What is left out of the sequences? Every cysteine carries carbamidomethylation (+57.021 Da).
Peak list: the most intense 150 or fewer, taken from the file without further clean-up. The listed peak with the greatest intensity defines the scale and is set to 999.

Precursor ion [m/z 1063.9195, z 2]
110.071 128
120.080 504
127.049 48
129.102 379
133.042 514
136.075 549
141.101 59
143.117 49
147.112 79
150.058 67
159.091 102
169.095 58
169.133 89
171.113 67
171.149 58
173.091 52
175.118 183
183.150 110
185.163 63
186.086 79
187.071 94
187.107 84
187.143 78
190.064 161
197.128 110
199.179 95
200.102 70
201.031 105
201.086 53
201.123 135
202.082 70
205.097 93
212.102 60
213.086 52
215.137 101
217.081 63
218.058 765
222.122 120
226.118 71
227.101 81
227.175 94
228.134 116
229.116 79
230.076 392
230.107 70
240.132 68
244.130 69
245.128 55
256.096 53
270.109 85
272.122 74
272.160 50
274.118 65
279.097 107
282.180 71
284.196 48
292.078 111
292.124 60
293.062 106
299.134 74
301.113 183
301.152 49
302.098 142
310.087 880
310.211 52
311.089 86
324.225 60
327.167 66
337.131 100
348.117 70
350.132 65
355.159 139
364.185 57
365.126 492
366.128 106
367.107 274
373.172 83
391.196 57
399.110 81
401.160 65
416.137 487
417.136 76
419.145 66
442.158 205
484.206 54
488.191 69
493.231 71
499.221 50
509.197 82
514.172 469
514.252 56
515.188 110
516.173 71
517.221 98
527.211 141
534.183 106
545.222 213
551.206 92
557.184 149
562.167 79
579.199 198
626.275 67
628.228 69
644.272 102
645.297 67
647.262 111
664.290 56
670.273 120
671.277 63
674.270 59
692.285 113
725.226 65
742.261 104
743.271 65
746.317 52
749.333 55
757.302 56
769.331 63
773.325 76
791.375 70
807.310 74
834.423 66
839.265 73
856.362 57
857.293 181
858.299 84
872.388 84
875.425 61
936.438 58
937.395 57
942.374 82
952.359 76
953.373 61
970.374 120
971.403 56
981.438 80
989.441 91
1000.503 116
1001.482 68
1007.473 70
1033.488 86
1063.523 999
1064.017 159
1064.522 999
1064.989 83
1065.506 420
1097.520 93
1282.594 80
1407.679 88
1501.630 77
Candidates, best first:
1. NDADYYDIVGDESGVFGCM	99%
PTMs: only the fixed ones; Calculated monoisotopic mass: 2125.8245 Da; Share of listed intensity explained: 39%; Backbone bonds with an ion: 13 of 18; Specificity: one end was not made by the enzyme; Residues whose order the peaks leave open: N1-D2, V9-E12, G14-V15
Assigned peaks: 120.080 -> imm F, 133.042 -> imm C(cam), 136.075 -> imm Y, 150.058 -> y1, 202.082 -> a2, 226.118 -> internal SGV-H2O, 230.076 -> b2, 244.130 -> internal SGV, 272.122 -> internal VGD, 292.078 -> y2-H2O, 301.113 -> b3, 302.098 -> internal DAD, 310.087 -> y2, 311.089 -> y2 isotope, 350.132 -> internal ADY, 365.126 -> internal FGC, 366.128 -> internal FGC isotope, 367.107 -> y3, 373.172 -> internal ESGV, 391.196 -> internal SGVF, 399.110 -> b4-NH3, 416.137 -> b4, 442.158 -> internal DYY, 514.172 -> y4, 551.206 -> a5, 557.184 -> internal DYYD, 562.167 -> b5-NH3, 579.199 -> b5, 670.273 -> y6, 671.277 -> y6 isotope, 725.226 -> b6-NH3, 742.261 -> b6, 743.271 -> b6 isotope, 757.302 -> y7, 839.265 -> b7-H2O, 857.293 -> b7, 858.299 -> b7 isotope, 942.374 -> a8, 952.359 -> b8-H2O, 970.374 -> b8

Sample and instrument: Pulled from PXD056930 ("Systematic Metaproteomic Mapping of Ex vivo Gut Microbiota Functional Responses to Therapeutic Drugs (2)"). Sample conditions: organism: human gut metagenome; material: feces (ex vivo cultured gut microbiota). The protease used was trypsin. The instrument was Orbitrap Exploris 480, and the fragmentation method was HCD.